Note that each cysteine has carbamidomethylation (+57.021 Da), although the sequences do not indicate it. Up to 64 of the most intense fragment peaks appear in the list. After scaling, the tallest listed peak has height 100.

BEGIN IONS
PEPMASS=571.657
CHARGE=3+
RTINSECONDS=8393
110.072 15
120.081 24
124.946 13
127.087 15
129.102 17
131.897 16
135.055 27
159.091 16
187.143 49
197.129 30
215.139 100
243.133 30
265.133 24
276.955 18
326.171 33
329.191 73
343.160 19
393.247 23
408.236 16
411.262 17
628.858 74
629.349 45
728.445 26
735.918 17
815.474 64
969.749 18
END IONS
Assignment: ELTILDNVSGTLKPGR, probability 0.90
Modified residues: none
Calculated mass: 1711.9468 Da
Cleavages seen: 5 of 15
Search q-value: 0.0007
Protein's organism: Physcomitrium patens
Residues whose order the peaks leave open: E1-L2, T3-I4, L5-V8, G10-K13, P14-R16
Fragment assignments: 215.139 -> a2, 243.133 -> b2, 326.171 -> b3-H2O, 329.191 -> y3, 343.160 -> internal LDN, 408.236 -> y8^2, 628.858 -> y12^2, 728.445 -> y7, 735.918 -> y14^2, 815.474 -> y8

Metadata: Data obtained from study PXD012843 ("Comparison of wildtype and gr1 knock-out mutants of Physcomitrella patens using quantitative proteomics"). The sample derives from Physcomitrium patens. The digestion used trypsin. How were the spectra acquired? On Q Exactive, using HCD.